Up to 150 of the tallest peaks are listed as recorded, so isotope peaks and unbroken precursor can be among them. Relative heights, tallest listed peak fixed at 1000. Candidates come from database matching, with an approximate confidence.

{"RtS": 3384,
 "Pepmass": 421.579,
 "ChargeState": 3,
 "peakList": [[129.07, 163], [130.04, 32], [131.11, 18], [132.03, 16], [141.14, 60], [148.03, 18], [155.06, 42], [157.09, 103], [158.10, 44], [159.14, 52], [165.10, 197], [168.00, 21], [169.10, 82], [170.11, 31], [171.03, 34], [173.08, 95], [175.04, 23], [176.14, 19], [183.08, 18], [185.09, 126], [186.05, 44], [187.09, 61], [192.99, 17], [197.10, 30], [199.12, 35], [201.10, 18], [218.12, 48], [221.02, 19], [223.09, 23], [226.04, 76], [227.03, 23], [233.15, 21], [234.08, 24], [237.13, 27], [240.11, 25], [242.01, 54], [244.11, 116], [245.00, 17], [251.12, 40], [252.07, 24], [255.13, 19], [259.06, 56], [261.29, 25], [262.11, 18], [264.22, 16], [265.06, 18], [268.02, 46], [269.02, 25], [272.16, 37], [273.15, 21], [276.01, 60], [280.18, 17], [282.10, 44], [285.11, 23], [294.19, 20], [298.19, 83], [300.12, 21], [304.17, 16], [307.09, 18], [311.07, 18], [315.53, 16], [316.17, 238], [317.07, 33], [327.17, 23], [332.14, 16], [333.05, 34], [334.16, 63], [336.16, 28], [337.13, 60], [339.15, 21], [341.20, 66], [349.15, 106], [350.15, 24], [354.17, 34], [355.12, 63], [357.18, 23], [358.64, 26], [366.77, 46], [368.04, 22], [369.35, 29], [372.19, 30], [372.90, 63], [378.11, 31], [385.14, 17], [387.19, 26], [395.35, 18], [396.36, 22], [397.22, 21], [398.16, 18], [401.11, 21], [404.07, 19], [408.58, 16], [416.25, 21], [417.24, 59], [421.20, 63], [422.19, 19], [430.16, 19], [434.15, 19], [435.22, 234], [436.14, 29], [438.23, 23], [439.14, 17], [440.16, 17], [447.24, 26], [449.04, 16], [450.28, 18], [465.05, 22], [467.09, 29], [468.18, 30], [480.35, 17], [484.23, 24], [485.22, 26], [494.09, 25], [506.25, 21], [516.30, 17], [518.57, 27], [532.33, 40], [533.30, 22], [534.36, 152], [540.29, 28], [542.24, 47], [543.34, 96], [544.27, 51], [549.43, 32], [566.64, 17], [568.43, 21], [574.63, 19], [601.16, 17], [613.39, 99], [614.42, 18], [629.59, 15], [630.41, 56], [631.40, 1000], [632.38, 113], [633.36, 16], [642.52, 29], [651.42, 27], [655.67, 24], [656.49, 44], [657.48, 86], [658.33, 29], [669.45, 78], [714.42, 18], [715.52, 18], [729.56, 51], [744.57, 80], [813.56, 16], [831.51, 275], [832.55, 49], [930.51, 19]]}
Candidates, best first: {"FQGVSLPVHLR(+10)": "99%"}
Elemental formula: C52[13C]6H93N13[15N]4O14
Calculated mass: 1261.7171 Da
Intensity explained: 31%
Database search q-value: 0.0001
From protein: Large ribosomal subunit protein mL39 (MRPL39, Q9NYK5)
Protein's organism: Homo sapiens
Neutral mass: 1261.715 Da
Annotated peaks: 631.40 -> y5 | 831.51 -> y7 | 316.17 -> y5^2+ or b3-NH3 | 435.22 -> y3 | 534.36 -> y4 | 185.09 -> y1 | 298.19 -> y2 | 744.57 -> y6 | 832.55 -> y7 13C | 436.14 -> y3 13C

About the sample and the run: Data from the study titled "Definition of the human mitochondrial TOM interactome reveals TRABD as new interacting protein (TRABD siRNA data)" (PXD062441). Sample origin: Homo sapiens. The peptides come from proteins digested with trypsin. The instrument in this experiment was Orbitrap Ascend; ions were fragmented by HCD. MS2 resolution: low (0.5 m/z tolerance).